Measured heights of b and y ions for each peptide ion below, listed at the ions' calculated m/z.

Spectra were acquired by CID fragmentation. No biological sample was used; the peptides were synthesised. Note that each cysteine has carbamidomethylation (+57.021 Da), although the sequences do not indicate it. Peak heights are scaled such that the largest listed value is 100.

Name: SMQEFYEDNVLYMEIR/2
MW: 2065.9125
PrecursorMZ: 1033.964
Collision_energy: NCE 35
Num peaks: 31
288.2030 2 y2
347.1384 1 b3
417.2456 19 y3
476.1810 6 b4
519.2761 1 y8++
548.2861 50 y4
623.2494 11 b5
641.3108 1 y10++
711.3494 100 y5
786.3127 12 b6
796.3767 1 y12++
824.4335 76 y6
860.8980 1 y13++
915.3553 16 b7
923.5019 13 y7
924.9273 13 y14++
990.4475 5 y15++
1037.5448 1 y8
1144.4252 6 b9
1152.5718 33 y9
1243.4935 35 b10
1281.6144 48 y10
1356.5776 36 b11
1444.6777 51 y11
1519.6410 26 b12
1591.7461 16 y12
1650.6815 14 b13
1720.7887 6 y13
1779.7240 7 b14
1848.8473 1 y14
1892.8081 6 b15

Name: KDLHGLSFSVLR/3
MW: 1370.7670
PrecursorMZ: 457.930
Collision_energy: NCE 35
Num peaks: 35
175.1190 9 y1
179.1103 1 b3++
194.1394 1 y3++
237.6554 4 y4++
244.1292 5 b2
247.6397 12 b4++
276.1505 11 b5++
288.2030 20 y2
311.1896 16 y5++
332.6925 56 b6++
357.2133 6 b3
376.2085 46 b7++
387.2714 40 y3
411.2476 3 y7++
439.7584 78 y8++
449.7427 51 b8++
474.3035 100 y4
493.2587 13 b9++
494.2722 21 b4
508.2878 21 y9++
542.7929 7 b10++
551.2936 14 b5
564.8298 15 y10++
599.3350 5 b11++
621.3719 50 y5
622.3433 75 y11++
664.3777 10 b6
708.4039 89 y6
751.4097 8 b7
821.4880 5 y7
878.5094 11 y8
898.4781 1 b8
985.5101 1 b9
1015.5684 1 y9
1084.5786 1 b10

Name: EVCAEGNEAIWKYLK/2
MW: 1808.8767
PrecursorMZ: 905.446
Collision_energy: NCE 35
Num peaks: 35
260.1969 2 y2
389.1489 4 b3
423.2602 19 y3
460.1860 4 b4
461.2815 1 y7++
551.3552 19 y4
582.8242 1 y9++
589.2286 5 b5
611.3350 4 y10++
646.2501 1 b6
675.8563 5 y11++
694.3192 1 b12++
711.3748 9 y12++
737.4344 59 y5
760.2930 2 b7
775.8508 5 b13++
791.3901 100 y13++
832.3929 4 b14++
840.9243 23 y14++
850.5186 21 y6
889.3356 6 b8
921.5557 27 y7
960.3727 5 b9
1050.5983 15 y8
1073.4568 16 b10
1164.6411 16 y9
1221.6626 88 y10
1259.5361 13 b11
1350.7052 31 y11
1387.6311 3 b12
1421.7423 23 y12
1550.6945 12 b13
1581.7729 7 y13
1663.7784 15 b14
1680.8414 1 y14

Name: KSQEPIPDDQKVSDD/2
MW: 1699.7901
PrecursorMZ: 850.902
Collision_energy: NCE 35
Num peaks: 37
249.0717 1 y2
336.1038 1 y3
344.1928 1 b3
435.1722 2 y4
448.2296 1 b8++
473.2354 7 b4
505.7431 1 b9++
509.7198 1 y9++
563.2672 4 y5
566.2618 2 y10++
569.7724 1 b10++
570.2882 1 b5
614.7882 1 y11++
633.8199 4 b11++
679.3095 2 y12++
683.3541 100 b12++
683.3723 100 b6
691.3257 17 y6
726.8701 13 b13++
743.3388 1 y13++
780.4250 2 b7
784.3835 59 b14++
786.8549 9 y14++
806.3527 15 y7
895.4520 14 b8
921.3796 1 y8
1010.4789 45 b9
1018.4324 51 y9
1131.5165 1 y10
1138.5375 7 b10
1228.5692 22 y11
1266.6324 8 b11
1357.6118 1 y12
1365.7009 1 b12
1452.7329 1 b13
1485.6704 1 y13
1572.7024 4 y14